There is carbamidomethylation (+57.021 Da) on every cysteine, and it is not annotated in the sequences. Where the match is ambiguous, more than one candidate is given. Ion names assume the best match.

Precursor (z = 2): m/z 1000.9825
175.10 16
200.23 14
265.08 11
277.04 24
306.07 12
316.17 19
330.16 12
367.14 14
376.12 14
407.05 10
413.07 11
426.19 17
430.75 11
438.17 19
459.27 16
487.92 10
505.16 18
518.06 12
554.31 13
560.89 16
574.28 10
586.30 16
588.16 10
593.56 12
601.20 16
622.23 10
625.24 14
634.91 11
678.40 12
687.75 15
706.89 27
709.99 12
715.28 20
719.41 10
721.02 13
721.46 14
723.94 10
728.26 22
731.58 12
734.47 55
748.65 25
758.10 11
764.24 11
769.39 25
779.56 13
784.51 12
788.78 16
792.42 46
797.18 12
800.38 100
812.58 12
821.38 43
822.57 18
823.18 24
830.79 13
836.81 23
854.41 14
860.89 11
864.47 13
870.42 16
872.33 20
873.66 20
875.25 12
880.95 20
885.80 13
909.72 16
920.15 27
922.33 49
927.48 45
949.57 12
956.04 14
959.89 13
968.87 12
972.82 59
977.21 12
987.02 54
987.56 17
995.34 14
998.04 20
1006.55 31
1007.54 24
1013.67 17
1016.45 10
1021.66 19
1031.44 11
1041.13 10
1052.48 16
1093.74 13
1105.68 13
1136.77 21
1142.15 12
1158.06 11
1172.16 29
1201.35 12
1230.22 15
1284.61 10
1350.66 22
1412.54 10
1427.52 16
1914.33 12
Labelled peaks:
- 175.10: y1 +R
- 306.07: y2 +M
- 625.24: y5 +FTA
- 821.38: y7 +PV
- 949.57: y8 +K
- 1006.55: y9 +G
- 554.31: y10++ +T
- 277.04: b2 +EF
- 376.12: b3 +V
- 995.34: b8
- 1052.48: b9 +G
- 927.48: y16-H2O++
- 505.16: b4-H2O
- 822.57: y7 isotope
- 1007.54: y9 isotope
Leading candidate: EFVM[+15.9949]ENQTGKPVFTAMR (confidence 0.99)
Mass error: +0.4 ppm
Share of listed intensity explained: 17%
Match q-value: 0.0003
Source protein: Ketol-acid reductoisomerase (NADP(+)) (ilvC, Q10WP7)
Location: 290-306
Residues the ladder does not order: E1-F2, M4-Q7, P11-V12, F13-A15

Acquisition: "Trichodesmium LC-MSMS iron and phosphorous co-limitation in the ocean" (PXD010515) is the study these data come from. Sample source (organism): Trichodesmium erythraeum IMS101. Conditions of this sample: strain: IMS101. Cleaved with trypsin. Which instrument? Orbitrap Fusion. Fragments were measured at unit resolution, so match them within 0.5 m/z.